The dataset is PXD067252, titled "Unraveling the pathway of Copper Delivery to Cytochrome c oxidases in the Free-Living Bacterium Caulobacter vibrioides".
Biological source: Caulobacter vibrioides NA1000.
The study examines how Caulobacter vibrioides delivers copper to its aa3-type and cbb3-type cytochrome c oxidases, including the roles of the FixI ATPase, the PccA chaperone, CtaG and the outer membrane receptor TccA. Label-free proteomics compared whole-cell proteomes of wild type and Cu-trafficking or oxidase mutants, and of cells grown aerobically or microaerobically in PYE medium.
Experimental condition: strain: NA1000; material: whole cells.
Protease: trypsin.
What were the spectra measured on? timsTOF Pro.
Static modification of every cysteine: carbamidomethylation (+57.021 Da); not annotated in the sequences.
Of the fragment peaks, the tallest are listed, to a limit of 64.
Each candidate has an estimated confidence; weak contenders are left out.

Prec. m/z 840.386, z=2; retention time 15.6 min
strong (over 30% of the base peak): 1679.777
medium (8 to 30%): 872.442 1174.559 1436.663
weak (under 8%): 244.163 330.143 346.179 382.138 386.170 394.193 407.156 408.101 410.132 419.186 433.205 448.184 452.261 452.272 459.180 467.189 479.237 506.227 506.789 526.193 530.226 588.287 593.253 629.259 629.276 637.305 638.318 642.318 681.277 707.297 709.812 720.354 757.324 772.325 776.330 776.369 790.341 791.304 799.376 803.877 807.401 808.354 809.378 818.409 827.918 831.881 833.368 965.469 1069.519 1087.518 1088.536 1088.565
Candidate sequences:
- GADYVSNTPEGHAHPK	0.90
Modified residues: none
Backbone bonds with an ion: 8 of 15
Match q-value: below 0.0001
Protein: SpsF-related cytidylyltransferase (CCNA_02946, A0A0H3CBW8)
Location: 119-134
Observed mass: 1678.757 Da
Ion assignments: y2 (244.163), b4 (407.156), y4 (452.261), b5 (506.227), b6 (593.253), internal-PEGHAH (629.276), b7 (707.297), b14-H2O(2+) (709.812), y14(2+) (776.369), b8-H2O (790.341), b8 (808.354), parent-NH3(2+) (831.881), y8 (872.442), y10-H2O (1069.519), y10 (1087.518), y11 (1174.559), parent (1679.777)